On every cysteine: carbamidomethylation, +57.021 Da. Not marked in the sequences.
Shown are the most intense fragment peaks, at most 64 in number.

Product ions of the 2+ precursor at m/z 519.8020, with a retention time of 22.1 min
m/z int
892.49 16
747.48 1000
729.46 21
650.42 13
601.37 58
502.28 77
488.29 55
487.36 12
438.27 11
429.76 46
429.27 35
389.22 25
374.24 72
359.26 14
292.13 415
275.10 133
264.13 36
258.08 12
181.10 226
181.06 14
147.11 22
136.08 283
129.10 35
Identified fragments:
147.11 → y1
359.26 → y3
487.36 → y4
650.42 → y5
747.48 → y6
374.24 → y6++
438.27 → y7++
292.13 → b2
892.49 → b7
129.10 → y1-H2O
429.76 → y7-NH3++
275.10 → b2-NH3
264.13 → a2
389.22 → internal-PYK
488.29 → internal-PYKV
601.37 → internal-PYKVI
136.08 → immonium Y
Best candidate: YQPYKVIK
Confidence in the match: 0.99
Calculated monoisotopic mass: 1037.5910 Da; Mass error: -1.5 ppm; Observed mass: 1037.589 Da; Residues the ladder does not order: V6-I7

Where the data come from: Conditions of this sample: run type: standard. For these spectra the fragmentation method was HCD. Source: synthetic peptides.